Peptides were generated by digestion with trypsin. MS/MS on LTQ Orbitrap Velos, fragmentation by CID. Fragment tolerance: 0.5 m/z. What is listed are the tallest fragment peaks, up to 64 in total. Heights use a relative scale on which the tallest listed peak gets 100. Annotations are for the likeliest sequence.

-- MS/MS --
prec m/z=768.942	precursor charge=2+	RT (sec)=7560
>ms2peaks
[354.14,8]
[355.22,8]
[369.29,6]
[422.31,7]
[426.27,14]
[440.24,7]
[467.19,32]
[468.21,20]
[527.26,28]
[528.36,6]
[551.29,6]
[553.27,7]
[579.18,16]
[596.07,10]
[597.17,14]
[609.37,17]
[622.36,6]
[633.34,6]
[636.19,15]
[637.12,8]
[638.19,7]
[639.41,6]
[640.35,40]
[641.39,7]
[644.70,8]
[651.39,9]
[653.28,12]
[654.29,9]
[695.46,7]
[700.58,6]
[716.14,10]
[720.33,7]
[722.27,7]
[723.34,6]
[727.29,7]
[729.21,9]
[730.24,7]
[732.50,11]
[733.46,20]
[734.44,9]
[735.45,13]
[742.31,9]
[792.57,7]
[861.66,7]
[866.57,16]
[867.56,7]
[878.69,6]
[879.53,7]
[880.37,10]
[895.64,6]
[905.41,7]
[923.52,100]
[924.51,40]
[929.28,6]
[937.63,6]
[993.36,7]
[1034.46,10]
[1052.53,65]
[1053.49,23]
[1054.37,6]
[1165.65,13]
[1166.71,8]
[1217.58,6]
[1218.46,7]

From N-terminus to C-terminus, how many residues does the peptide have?
Peptide length = 15 residues.

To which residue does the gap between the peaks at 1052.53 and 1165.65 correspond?
The step is 113.12; leucine or isoleucine (L/I) has residue mass 113.08 and matches it.

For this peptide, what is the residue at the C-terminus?
Residue: lysine (K).

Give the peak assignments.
{"b4-H2O": 354.14, "y3": 369.29, "y4": 426.27, "b5-H2O": 467.19, "y5": 527.26, "y5 iso1": 528.36, "b6-H2O": 596.07, "b6-NH3": 597.17, "y6-H2O": 622.36, "y6": 640.35, "y6 iso1": 641.39, "b7-H2O": 653.28, "y7-H2O": 735.45, "y8": 866.57, "y8 iso1": 867.56, "b9-H2O": 879.53, "b9-NH3": 880.37, "y9": 923.52, "y9 iso1": 924.51, "y10": 1052.53, "y10 iso1": 1053.49, "y11": 1165.65, "y11 iso1": 1166.71}

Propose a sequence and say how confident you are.
EAGNLEGILLTGLTK[Label:13C(6)15N(2)] (99%)

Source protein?
GATOR2 complex protein MIOS (MIOS, Q9NXC5), residues 642 to 656.

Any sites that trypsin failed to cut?
No missed cleavages.

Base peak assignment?
Ion: y9. m/z: 923.52. Corresponds to the last 9 residues (GILLTGLTK), charge 1+.